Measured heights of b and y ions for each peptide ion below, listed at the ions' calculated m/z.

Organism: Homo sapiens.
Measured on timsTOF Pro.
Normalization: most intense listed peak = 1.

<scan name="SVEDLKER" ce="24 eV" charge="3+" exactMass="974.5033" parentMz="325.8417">
<mz>273.1739 304.1616 330.6874 395.2087 432.2565 545.3406 660.3675 789.4101</mz>
<intensity>0.66 1.00 0.45 0.54 0.68 0.39 0.21 0.38</intensity>
<ann>"y4^2" "y2" "y5^2" "y6^2" "y3" "y4" "y5" "y6"</ann>
</scan>

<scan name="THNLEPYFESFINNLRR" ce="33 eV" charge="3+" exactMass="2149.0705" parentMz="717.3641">
<mz>239.1139 298.1454 353.1568 444.3041 466.2408 510.2909 595.2834 648.3464 672.3900 692.3362 729.8781 739.8512 778.4044 842.9257 855.3995 899.4678 956.4892 1019.5745 1295.6855</mz>
<intensity>0.61 0.55 0.83 0.49 0.38 0.55 0.92 0.32 0.35 0.41 0.45 1.00 0.44 0.58 0.49 0.49 0.78 0.39 0.17</intensity>
<ann>"b2" "b5^2" "b3" "y3" "b4" "y8^2" "b5" "y10^2" "y5" "b6" "y11^2" "b12^2" "y12^2" "y13^2" "b7" "y14^2" "y15^2" "y8" "y10"</ann>
</scan>

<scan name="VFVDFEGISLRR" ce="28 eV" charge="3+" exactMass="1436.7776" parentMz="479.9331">
<mz>247.1441 322.7137 351.2245 415.7458 489.2800 531.3362 546.7935 596.3276 644.4202 669.8619 701.4417 830.4843</mz>
<intensity>0.78 0.31 0.89 0.77 1.00 0.42 0.94 0.98 0.49 0.45 0.37 0.13</intensity>
<ann>"b2" "y5^2" "y6^2" "y7^2" "y8^2" "y4" "y9^2" "y10^2" "y5" "y11^2" "y6" "y7"</ann>
</scan>

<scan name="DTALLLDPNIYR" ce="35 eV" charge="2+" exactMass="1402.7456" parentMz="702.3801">
<mz>288.1190 338.1823 401.2031 514.2872 662.3621 777.3890 890.4730 1003.5571</mz>
<intensity>0.91 0.21 1.00 0.36 0.89 0.48 0.80 0.59</intensity>
<ann>"b3" "y2" "b4" "b5" "y5" "y6" "y7" "y8"</ann>
</scan>

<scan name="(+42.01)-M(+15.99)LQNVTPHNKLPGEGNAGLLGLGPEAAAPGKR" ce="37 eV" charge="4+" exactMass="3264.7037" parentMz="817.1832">
<mz>431.1959 448.7511 457.2881 477.2618 528.3253 545.2388 562.3146 599.3624 611.3058 644.3073 670.3995 716.3743 745.3549 799.4421 809.4063 842.4077 896.4948 953.5163 958.9678 966.5185 1015.5098 1066.6003 1093.5095 1100.5626 1123.6218 1236.7059 1334.6885</mz>
<intensity>0.89 0.80 0.60 0.83 0.39 0.08 0.68 0.41 0.32 0.62 0.56 0.62 0.36 0.64 0.40 0.54 0.35 0.41 0.48 0.45 0.58 0.36 0.27 1.00 0.14 0.07 0.37</intensity>
<ann>"b3" "y9^2" "y4" "y10^2" "y5" "b4" "y12^2" "y6" "b10^2" "b5" "y7" "b12^2" "b6" "y8" "b14^2" "b7" "y9" "y10" "b18^2" "y21^2" "b19^2" "y11" "b9" "b21^2" "y12" "y13" "b11"</ann>
</scan>

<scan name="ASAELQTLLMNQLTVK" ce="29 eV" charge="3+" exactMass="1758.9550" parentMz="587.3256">
<mz>347.2289 359.1561 417.2311 460.3130 472.2402 473.7731 588.3715 600.2988 701.3464 701.4103 702.4145 814.4305 833.4550 927.5146 946.5390 1160.6708</mz>
<intensity>0.38 0.75 0.77 0.98 0.68 1.00 0.44 0.64 0.87 0.19 0.88 0.40 0.44 0.22 0.36 0.48</intensity>
<ann>"y3" "b4" "y7^2" "y4" "b5" "y8^2" "y5" "b6" "b7" "y12^2" "y6" "b8" "y7" "b9" "y8" "y10"</ann>
</scan>

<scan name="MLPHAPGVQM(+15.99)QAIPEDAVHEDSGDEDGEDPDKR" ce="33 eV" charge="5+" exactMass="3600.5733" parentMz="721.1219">
<mz>245.1318 303.2139 479.2435 515.2936 550.2806 588.2442 704.3549 759.3632 782.3057 803.4233 816.3846 931.4116 931.4818 1106.4491 1232.5026</mz>
<intensity>0.44 0.46 0.28 1.00 0.60 0.32 0.36 0.06 0.38 0.58 0.26 0.14 0.26 0.33 0.27</intensity>
<ann>"b2" "y2" "b4" "y4" "b5" "y10^2" "b7" "y6" "y14^2" "b8" "y7" "y8" "b9" "y20^2" "y11"</ann>
</scan>

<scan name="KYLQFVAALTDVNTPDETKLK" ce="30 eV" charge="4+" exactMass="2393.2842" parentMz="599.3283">
<mz>415.7346 466.2584 489.3395 533.3082 630.3275 680.3766 680.8514 772.9119 779.4451 808.4305 830.4618 831.4485 850.4822 931.5095 1045.5524</mz>
<intensity>0.73 0.49 0.35 0.58 0.53 0.99 0.64 1.00 0.47 0.51 0.34 0.21 0.08 0.36 0.20</intensity>
<ann>"y7^2" "y8^2" "y4" "b4" "y11^2" "b5" "y12^2" "y14^2" "b6" "y15^2" "y7" "b15^2" "b7" "y8" "y9"</ann>
</scan>

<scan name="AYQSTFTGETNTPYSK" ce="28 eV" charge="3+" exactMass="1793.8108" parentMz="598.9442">
<mz>494.2609 698.3144 709.3515 780.8625 810.3992</mz>
<intensity>0.65 0.46 1.00 0.63 0.66</intensity>
<ann>"y4" "b6" "y6" "y14^2" "y7"</ann>
</scan>

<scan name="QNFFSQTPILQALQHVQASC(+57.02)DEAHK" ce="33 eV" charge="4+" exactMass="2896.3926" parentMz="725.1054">
<mz>284.1717 355.2088 390.1772 484.2514 537.2456 624.2776 641.2856 705.3149 752.3362 759.3090 761.8570 797.3755 846.3411 853.3839 861.4048 917.3782 917.9468 926.9889 974.4889 1023.0153 1045.4368 1063.5208 1073.5391 1144.5051</mz>
<intensity>0.58 0.98 0.37 0.50 0.47 0.28 0.62 0.84 0.67 0.27 0.61 0.69 0.56 0.53 0.57 0.30 1.00 0.19 0.73 0.72 0.37 0.45 0.48 0.47</intensity>
<ann>"y2" "y3" "b3" "y4" "b4" "b5" "y11^2" "y12^2" "b6" "y6" "y13^2" "y14^2" "y7" "b7" "y15^2" "y8" "y16^2" "b16^2" "y17^2" "y18^2" "y9" "b9" "y19^2" "y10"</ann>
</scan>

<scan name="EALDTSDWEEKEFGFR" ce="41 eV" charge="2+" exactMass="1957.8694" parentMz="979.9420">
<mz>322.1874 526.2772 655.3198 783.4148 1041.5000 1227.5793</mz>
<intensity>1.00 0.32 0.45 0.11 0.62 0.57</intensity>
<ann>"y2" "y4" "y5" "y6" "y8" "y9"</ann>
</scan>